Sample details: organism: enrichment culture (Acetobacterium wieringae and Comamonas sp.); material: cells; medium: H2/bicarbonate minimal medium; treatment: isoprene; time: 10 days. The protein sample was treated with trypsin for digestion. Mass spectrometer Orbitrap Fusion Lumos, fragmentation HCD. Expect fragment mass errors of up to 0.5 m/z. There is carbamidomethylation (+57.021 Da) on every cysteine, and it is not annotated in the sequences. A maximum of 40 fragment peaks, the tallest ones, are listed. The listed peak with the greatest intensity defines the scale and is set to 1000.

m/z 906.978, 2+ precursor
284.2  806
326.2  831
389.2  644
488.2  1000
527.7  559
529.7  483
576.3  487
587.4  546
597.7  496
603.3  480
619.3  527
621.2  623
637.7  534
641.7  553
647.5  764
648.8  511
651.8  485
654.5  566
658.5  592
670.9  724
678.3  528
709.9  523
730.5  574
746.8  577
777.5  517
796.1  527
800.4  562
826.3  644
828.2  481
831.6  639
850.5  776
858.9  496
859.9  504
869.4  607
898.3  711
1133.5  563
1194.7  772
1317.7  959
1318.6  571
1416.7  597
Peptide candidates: {"LPDAVEDEIETIVLEK": 0.99}
Elemental formula: C80H133N17O30 | Theoretical neutral mass: 1811.9404 Da | Intensity explained: 30% | Cleavages seen: 8 of 15 | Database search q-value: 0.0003 | Neutral mass: 1811.941 Da | Residues whose order the peaks leave open: P2-D3, E6-E8, E10-I12, L14-K16
Peak assignments: 488.2: y(4); 1317.7: y(11); 326.2: b(3); 850.5: y(15)++; 898.3: parent-H2O++; 389.2: y(3); 831.6: y(7); 869.4: b(8); 1416.7: y(12); 1318.6: y(11) isotope